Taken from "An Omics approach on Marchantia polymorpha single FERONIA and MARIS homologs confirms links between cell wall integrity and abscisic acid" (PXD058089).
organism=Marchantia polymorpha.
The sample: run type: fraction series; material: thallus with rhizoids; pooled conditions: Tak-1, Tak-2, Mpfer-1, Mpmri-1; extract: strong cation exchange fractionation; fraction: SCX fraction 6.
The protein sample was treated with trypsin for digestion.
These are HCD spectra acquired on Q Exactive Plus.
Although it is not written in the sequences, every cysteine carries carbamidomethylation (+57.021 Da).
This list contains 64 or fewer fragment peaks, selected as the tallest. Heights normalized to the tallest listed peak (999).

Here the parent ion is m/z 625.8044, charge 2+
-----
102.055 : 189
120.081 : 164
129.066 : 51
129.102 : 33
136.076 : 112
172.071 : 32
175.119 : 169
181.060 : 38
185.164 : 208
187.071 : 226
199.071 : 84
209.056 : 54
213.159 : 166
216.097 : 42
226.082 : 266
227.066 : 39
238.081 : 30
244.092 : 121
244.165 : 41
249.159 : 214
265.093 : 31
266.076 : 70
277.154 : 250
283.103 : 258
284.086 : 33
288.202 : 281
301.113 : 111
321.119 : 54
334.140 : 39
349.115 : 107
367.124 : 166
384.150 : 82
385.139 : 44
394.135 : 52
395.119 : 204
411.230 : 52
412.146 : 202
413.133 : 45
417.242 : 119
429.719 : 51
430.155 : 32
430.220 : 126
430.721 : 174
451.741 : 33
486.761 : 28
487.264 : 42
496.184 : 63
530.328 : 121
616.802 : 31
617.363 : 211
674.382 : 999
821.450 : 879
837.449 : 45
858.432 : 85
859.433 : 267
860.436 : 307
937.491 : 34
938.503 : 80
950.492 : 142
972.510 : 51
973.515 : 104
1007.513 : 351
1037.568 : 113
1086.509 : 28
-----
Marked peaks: 175.119 y1 +R; 288.202 y2 +L; 417.242 y3 +E; 530.328 y4 +L; 617.363 y5 +S; 674.382 y6 +G; 821.450 y7 +F; 411.230 y7^2+; 950.492 y8 +E; 1007.513 y9 +G; 244.092 b2 +EN; 301.113 b3 +G; 430.155 b4 +E; 226.082 b2-H2O; 227.066 b2-NH3; 283.103 b3-H2O; 284.086 b3-NH3; 412.146 b4-H2O; 413.133 b4-NH3; 102.055 a1; 216.097 a2; 616.802 precursor-H2O^2+; 172.071 internal-NG; 187.071 internal-GE; 334.140 internal-GEF; 120.081 F immonium
Proposed peptide: ENGEFGSLELR
Certainty: confident, 99%
PTMs: none
Chemical formula: C53H83N15O20
Theoretical neutral mass: 1249.5939 Da
Precursor error: +0.3 ppm
Taxon: Marchantia polymorpha
Measured neutral mass: 1249.594 Da